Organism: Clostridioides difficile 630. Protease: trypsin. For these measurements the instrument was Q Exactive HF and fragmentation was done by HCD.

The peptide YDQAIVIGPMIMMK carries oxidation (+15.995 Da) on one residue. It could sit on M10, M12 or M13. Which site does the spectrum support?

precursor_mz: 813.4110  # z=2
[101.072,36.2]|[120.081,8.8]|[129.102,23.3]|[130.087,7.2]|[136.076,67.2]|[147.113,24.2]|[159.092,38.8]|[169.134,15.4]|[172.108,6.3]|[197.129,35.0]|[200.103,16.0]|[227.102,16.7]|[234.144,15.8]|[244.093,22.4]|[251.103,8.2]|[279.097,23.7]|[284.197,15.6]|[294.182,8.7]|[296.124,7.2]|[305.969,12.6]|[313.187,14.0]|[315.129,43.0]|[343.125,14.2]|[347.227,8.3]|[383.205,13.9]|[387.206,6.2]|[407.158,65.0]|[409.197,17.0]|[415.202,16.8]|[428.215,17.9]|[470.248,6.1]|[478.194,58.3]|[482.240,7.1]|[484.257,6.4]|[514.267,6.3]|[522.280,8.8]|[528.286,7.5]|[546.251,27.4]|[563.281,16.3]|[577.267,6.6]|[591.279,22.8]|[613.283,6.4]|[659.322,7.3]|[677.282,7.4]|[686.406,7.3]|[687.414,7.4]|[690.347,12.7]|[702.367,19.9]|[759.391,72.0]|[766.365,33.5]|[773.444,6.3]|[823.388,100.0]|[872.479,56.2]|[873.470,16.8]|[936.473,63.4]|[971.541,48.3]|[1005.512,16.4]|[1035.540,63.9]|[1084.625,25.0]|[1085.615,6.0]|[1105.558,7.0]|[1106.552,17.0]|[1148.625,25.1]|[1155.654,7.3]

Ion evidence (y3 at 409.197 and y4 at 522.280) fits M10, not M12. The evidence from y3 at 409.197 and y4 at 522.280 fits M10 and not M13. YDQAIVIGPM(+15.99)IMMK, modified at M10.

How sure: very strong
Explained peaks:
  823.388 y7
  759.391 y7-CH4SO
  136.076 imm Y
  407.158 b3
  1035.540 y9
  936.473 y8
  478.194 b4
  872.479 y8-CH4SO
  971.541 y9-CH4SO
  315.129 internal DQA
  101.072 imm Q
  766.365 y6
  1148.625 y10
  1084.625 y10-CH4SO
  147.113 y1
  279.097 b2
  129.102 y1-H2O
  591.279 b5
  244.093 internal DQ
  702.367 y6-CH4SO
  428.215 internal DQAI
  409.197 y3
  415.202 internal IGPM(+15.99)
  563.281 a5
  200.103 internal QA
  284.197 internal AIV
  313.187 internal QAI
  690.347 b6
  522.280 y4
  251.103 a2
  130.087 y1-NH3
  172.108 internal QA-CO